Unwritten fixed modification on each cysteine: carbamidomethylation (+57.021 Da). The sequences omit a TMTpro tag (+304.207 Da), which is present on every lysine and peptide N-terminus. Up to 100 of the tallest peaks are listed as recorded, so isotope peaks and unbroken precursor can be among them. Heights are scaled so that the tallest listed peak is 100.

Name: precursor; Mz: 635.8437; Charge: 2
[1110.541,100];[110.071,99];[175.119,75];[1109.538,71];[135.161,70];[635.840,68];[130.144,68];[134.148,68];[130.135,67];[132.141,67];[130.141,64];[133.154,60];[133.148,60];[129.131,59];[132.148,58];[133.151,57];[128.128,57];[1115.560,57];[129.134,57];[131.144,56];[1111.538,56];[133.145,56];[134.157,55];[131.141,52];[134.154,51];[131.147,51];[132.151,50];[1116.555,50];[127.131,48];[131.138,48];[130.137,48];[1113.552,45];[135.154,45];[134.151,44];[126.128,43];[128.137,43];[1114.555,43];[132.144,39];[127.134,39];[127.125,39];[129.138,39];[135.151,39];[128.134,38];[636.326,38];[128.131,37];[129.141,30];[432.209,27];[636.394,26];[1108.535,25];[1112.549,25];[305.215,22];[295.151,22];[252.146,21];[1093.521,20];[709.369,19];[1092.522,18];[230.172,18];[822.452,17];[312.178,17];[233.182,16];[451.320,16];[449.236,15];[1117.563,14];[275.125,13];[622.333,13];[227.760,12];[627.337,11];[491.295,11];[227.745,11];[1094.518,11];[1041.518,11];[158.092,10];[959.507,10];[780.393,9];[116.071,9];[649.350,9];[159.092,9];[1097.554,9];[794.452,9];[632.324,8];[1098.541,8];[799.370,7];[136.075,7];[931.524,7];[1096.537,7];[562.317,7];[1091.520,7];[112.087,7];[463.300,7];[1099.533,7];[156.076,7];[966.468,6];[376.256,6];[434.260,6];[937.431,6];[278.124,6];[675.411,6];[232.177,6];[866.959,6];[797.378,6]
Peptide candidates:
1. WMSLHHR: almost certain, 99%
PTMs: only the fixed ones
Error: +0.2 ppm
Share of listed intensity explained: 73%
Source protein: Platelet-activating factor acetylhydrolase IB subunit alpha1 (PAFAH1B3, Q15102)
Precursor neutral mass: 1269.673 Da
Fragment ions: 110.071 imm H, 175.119 y1, 135.161 reporter, 635.840 p^2, 130.144 reporter, 134.148 reporter, 130.135 reporter, 132.141 reporter, 130.141 reporter, 133.154 reporter, 133.148 reporter, 129.131 reporter, 132.148 reporter, 133.151 reporter, 128.128 reporter, 129.134 reporter, 131.144 reporter, 133.145 reporter, 134.157 reporter, 131.141 reporter, 134.154 reporter, 131.147 reporter, 132.151 reporter, 127.131 reporter, 131.138 reporter, 130.137 reporter, 135.154 reporter, 134.151 reporter, 126.128 reporter, 128.137 reporter, 132.144 reporter, 127.134 reporter, 127.125 reporter, 129.138 reporter, 135.151 reporter, 128.134 reporter, 128.131 reporter, 129.141 reporter, 432.209 y3-NH3, 305.215 intact tag, 295.151 y2-NH3, 709.369 b3, 822.452 b4, 312.178 y2, 449.236 y3, 622.333 b2, 627.337 p-NH3^2, 491.295 b1, 158.092 y1-NH3, 959.507 b5, 780.393 y6, 649.350 y5, 159.092 imm W, 794.452 a4, 632.324 y5-NH3, 562.317 y4, 112.087 imm R-NH3, 463.300 a1

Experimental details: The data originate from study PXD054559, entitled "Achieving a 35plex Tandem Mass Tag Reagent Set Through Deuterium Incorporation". The sample was prepared from Homo sapiens. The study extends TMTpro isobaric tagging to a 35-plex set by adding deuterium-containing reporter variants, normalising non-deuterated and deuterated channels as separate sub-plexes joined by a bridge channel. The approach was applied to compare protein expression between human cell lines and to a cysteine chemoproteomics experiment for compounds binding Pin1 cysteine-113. Recorded for this sample: material: cells. The peptides come from proteins digested with trypsin. Fragmentation = HCD.